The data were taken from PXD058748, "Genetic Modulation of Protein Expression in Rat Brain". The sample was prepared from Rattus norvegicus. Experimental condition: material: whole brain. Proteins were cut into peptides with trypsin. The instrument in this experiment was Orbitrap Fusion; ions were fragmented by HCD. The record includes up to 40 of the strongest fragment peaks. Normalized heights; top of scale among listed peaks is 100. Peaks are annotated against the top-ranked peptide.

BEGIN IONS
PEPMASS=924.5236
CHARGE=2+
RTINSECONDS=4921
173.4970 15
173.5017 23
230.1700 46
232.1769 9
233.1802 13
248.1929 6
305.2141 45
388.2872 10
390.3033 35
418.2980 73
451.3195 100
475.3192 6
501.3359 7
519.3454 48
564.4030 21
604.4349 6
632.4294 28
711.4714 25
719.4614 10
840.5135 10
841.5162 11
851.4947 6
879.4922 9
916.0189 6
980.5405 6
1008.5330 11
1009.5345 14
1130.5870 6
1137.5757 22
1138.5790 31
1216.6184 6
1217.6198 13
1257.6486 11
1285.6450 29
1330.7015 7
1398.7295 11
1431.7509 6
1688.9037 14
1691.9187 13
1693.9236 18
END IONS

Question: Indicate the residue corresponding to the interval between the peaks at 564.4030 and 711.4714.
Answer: Here the gap is 147.0684, a match for phenylalanine (F) with its residue mass of 147.0684.

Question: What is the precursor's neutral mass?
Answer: It comes to 1847.033 Da, via (m/z − 1.00728) × 2.

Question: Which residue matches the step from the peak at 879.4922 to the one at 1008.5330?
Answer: gap=129.0408; residue=glutamate (E); residue mass=129.0426

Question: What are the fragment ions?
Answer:
451.3195: y(1)
564.4030: y(2)
711.4714: y(3)
840.5135: y(4)
1216.6184: y(7)
418.2980: b(1)
519.3454: b(2)
632.4294: b(3)
719.4614: b(4)
879.4922: b(5)
1008.5330: b(6)
1137.5757: b(7)
501.3359: b(2)-H2O
390.3033: a(1)
604.4349: a(3)
851.4947: a(5)
980.5405: a(6)
916.0189: parent-NH3²⁺
305.2141: cleaved tag
1009.5345: b(6) iso1
1138.5790: b(7) iso1

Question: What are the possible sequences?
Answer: (+304.21)-LTLSC(+57.02)EEFIK(+304.21)
Confidence: confident, 99%
Close rivals: -